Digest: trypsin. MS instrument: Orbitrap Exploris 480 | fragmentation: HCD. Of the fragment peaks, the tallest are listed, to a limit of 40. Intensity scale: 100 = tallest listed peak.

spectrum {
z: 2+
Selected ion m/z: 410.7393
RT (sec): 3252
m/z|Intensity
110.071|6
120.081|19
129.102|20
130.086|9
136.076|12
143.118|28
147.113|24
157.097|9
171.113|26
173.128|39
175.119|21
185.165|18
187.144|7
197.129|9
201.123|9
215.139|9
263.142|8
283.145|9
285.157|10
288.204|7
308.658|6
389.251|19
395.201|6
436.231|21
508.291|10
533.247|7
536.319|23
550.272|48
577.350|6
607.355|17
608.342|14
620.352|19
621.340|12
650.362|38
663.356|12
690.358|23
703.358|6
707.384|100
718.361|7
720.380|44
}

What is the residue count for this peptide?
Residue count: 7.

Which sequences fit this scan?
1. LGNFTIR (confidence 99%)

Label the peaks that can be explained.
707.38: y6
650.36: y5
143.12: a2
171.11: b2
690.36: y6-NH3
536.32: y4
175.12: y1
120.08: immonium F
389.25: y3
285.16: b3
197.13: internal TI-H2O
215.14: internal TI
187.14: internal TI-CO
288.20: y2
Probably mixed in: VGINGFGR (2+), giving b2 157.10, y4 436.23, y5 550.27, y6 663.36, y7 720.38